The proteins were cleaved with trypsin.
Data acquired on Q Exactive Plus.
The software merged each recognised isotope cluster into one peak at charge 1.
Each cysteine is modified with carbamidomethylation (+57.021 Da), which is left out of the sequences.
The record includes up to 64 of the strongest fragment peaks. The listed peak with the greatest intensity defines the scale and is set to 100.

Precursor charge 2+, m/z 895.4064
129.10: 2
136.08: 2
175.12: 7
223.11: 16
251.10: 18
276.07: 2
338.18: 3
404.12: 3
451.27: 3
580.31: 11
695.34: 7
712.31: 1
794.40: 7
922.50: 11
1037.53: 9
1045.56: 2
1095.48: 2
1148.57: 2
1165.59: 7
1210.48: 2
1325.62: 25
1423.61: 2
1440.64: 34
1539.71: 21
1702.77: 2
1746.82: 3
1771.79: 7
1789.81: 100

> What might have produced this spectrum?
SYVDCQDKVDELYR
Reliability: firm

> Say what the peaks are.
136.08 -> Y immonium, 175.12 -> y1, 223.11 -> a2, 251.10 -> b2, 276.07 -> int. DC, 338.18 -> y2, 404.12 -> int. DCQ, 451.27 -> y3, 580.31 -> y4, 695.34 -> y5, 712.31 -> y11-NH3²⁺, 794.40 -> y6, 922.50 -> y7, 1037.53 -> y8, 1095.48 -> b9, 1148.57 -> y9-NH3, 1165.59 -> y9, 1325.62 -> y10, 1423.61 -> y11-NH3, 1440.64 -> y11, 1539.71 -> y12, 1702.77 -> y13, 1789.81 -> precursor

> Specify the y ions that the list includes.
y1, y2, y3, y4, y5, y6, y7, y8, y9, y10, y11, y12 and y13.

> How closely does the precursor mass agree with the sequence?
The m/z should be 895.4067 in theory, so the error is -0.3 ppm.

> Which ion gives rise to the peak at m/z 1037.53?
The signal at m/z 1037.53 is annotated y8: the last 8 residues (DKVDELYR), charge 1+.

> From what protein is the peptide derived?
Alpha-1,4 glucan phosphorylase (TUM16652_09080, A0ABD0BQP2), residues 762 to 775 (other genes whose proteins hold it: 5).